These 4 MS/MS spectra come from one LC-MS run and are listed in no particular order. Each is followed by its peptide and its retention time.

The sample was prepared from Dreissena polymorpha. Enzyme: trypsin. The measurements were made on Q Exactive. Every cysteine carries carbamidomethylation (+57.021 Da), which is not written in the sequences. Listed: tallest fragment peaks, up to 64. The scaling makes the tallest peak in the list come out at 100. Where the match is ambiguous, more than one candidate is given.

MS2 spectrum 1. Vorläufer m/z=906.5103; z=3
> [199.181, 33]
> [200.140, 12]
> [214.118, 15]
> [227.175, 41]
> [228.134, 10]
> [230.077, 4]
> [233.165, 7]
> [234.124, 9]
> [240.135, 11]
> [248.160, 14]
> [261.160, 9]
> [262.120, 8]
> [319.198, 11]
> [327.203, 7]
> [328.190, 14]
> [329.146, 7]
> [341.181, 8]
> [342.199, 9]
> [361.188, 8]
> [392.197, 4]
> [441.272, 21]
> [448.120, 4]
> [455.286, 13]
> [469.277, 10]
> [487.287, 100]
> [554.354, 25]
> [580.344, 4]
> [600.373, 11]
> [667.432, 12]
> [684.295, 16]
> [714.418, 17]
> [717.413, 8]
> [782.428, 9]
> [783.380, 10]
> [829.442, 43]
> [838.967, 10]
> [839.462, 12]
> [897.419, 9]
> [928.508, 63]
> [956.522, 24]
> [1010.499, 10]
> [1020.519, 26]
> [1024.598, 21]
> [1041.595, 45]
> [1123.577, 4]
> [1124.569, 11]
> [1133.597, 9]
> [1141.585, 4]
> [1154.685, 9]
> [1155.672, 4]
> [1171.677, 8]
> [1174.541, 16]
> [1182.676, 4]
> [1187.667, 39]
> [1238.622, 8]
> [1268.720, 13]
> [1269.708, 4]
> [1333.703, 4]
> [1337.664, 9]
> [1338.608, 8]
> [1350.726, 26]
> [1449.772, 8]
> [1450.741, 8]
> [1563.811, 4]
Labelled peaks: 248.160 -> y2 +TK | 319.198 -> y3 +A | 487.287 -> y5 +PA | 600.373 -> y6 +L | 714.418 -> y7 +N | 829.442 -> y8 +D | 928.508 -> y9 +V | 1041.595 -> y10 +L | 1154.685 -> y11 +L | 1268.720 -> y12 +N | 227.175 -> b2 +IL | 441.272 -> b4 +VD | 554.354 -> b5 +L | 667.432 -> b6 +I | 455.286 -> b8++ +KN | 1024.598 -> b9 +D | 1187.667 -> b10 +Y | 1350.726 -> b11 +Y | 782.428 -> b13++ +VN | 838.967 -> b14++ +L | 469.277 -> y5-H2O | 1333.703 -> b11-NH3 | 199.181 -> a2 | 200.140 -> NL-CO internal | 214.118 -> VN internal | 228.134 -> NL internal | 230.077 -> ND internal | 240.135 -> PAA internal | 327.203 -> VNL internal | 329.146 -> VDN internal | 341.181 -> PAAT internal | 342.199 -> DLI internal | 839.462 -> b14++ M+1
Peptide matches: {"ILVDLIKNDYYVNLLVDNLPAATK": "99%"}
Retention time: 86.9 min

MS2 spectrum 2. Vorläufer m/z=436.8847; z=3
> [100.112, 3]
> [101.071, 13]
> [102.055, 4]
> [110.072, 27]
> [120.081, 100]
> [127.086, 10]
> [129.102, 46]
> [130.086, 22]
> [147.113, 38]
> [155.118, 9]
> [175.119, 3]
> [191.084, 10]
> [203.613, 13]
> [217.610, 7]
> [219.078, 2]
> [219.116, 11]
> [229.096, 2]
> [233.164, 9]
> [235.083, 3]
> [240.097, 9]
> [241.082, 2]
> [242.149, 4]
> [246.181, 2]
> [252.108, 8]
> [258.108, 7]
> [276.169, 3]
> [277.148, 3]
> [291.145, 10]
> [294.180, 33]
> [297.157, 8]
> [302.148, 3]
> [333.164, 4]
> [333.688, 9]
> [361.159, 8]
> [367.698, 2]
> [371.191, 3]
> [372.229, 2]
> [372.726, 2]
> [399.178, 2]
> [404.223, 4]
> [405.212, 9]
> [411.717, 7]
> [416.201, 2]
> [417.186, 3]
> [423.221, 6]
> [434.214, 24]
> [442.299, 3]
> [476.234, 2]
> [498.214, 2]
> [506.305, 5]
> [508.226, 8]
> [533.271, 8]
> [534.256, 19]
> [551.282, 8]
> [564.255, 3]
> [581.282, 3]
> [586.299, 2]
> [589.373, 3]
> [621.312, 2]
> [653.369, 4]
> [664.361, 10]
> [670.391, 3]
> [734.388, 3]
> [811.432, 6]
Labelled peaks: 147.113 -> y1 +K | 294.180 -> y2 +F | 423.221 -> y3 +E | 551.282 -> y4 +Q | 664.361 -> y5 +I | 811.432 -> y6 +F | 361.159 -> b3 +M[Oxidation]VN | 498.214 -> b4 +H | 129.102 -> y1-H2O | 130.086 -> y1-NH3 | 276.169 -> y2-H2O | 405.212 -> y3-H2O | 533.271 -> y4-H2O | 534.256 -> y4-NH3 | 229.096 -> b2-H2O | 297.157 -> b3-CH4SO | 434.214 -> b4-CH4SO | 581.282 -> b5-CH4SO | 219.116 -> a2 | 333.164 -> a3 | 240.097 -> QE-H2O internal | 242.149 -> IQ internal | 252.108 -> NH internal | 258.108 -> QE internal | 371.191 -> IQE internal | 399.178 -> NHF internal | 101.071 -> imm(Q) | 102.055 -> imm(E) | 110.072 -> imm(H) | 120.081 -> imm(F)
Peptide matches: {"M[Oxidation]VNHFIQEFK": "99%"}
Retention time: 42.4 min

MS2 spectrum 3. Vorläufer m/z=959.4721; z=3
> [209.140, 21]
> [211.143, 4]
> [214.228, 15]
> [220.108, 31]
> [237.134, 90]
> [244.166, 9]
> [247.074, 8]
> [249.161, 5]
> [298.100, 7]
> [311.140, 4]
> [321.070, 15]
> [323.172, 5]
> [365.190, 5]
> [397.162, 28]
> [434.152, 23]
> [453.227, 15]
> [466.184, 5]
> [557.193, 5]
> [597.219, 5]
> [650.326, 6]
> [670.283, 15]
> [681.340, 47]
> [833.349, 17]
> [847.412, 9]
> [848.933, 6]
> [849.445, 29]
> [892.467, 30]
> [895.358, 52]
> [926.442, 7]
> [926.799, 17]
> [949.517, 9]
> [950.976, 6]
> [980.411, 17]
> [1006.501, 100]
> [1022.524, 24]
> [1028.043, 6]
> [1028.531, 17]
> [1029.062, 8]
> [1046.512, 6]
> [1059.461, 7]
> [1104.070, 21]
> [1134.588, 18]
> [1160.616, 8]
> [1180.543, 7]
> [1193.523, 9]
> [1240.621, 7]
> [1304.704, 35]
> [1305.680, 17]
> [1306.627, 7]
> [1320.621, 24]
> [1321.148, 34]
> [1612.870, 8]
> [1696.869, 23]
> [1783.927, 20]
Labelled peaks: 453.227 -> y3 +FMR | 681.340 -> y5 +VE | 1006.501 -> y8 +PLD | 1134.588 -> y9 +K | 1304.704 -> y11 +GL | 1696.869 -> y15 | 848.933 -> y15++ | 1783.927 -> y16 +S | 892.467 -> y16++ | 1022.524 -> y18++ +FI | 1104.070 -> y19++ +Y | 1160.616 -> y20++ +L | 1240.621 -> y21++ +C | 1320.621 -> y22++ +C | 237.134 -> b2 +VH | 397.162 -> b3 +C | 557.193 -> b4 +C | 670.283 -> b5 +L | 833.349 -> b6 +Y | 980.411 -> b7 +F | 1180.543 -> b9 +IS | 209.140 -> a2 | 211.143 -> PL internal | 311.140 -> YF internal | 321.070 -> CC internal | 365.190 -> GHGL internal | 434.152 -> CCL internal | 597.219 -> CCLY internal
Peptide matches: {"VHCCLYFISPTGHGLKPLDVEFMR": "99%"}
Retention time: 70.7 min

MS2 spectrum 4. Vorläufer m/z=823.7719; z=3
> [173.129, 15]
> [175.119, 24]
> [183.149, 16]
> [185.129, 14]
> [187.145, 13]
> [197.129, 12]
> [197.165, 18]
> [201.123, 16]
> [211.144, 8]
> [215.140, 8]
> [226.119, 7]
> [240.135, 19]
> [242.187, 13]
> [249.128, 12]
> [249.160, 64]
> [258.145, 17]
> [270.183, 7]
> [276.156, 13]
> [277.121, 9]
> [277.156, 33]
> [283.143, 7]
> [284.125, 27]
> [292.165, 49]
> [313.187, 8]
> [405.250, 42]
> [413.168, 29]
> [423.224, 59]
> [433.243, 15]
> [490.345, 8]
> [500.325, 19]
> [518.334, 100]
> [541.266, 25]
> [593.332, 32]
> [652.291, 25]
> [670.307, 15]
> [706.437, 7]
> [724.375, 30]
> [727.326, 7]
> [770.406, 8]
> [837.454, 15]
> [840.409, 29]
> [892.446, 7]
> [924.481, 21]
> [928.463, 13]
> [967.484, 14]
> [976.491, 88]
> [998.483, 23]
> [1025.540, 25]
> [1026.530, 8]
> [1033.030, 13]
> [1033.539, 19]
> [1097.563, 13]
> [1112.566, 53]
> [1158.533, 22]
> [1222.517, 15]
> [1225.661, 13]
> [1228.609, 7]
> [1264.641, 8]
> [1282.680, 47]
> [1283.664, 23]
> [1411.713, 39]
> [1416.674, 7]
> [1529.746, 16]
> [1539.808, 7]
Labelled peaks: 276.156 -> y2 +EK | 423.224 -> y3 +F | 593.332 -> y5 +GI | 724.375 -> y6 +M | 837.454 -> y7 +L | 924.481 -> y8 +S | 1025.540 -> y9 +T | 1112.566 -> y10 +S | 1225.661 -> y11 +L | 1282.680 -> y12 +G | 1411.713 -> y13 +E | 1539.808 -> y14 +K | 770.406 -> y14++ | 892.446 -> y16++ +DE | 976.491 -> y18++ +PA | 1033.030 -> y19++ +I | 277.156 -> b2 +IY | 405.250 -> b3 +K | 518.334 -> b4 +I | 1097.563 -> b20++ | 258.145 -> y2-H2O | 500.325 -> b4-H2O | 249.160 -> a2 | 173.129 -> LS-CO internal | 183.149 -> IP-CO internal | 201.123 -> LS internal | 211.144 -> IP internal | 242.187 -> KI internal | 277.121 -> FE internal | 284.125 -> PAD internal | 292.165 -> YK internal | 413.168 -> PADE internal | 541.266 -> PADEK internal | 670.307 -> PADEKE internal | 1033.539 -> y19++ M+1
Peptide matches: {"IYKIPADEKEGLSTSLMGIFEK": "99%"}
Retention time: 73.8 min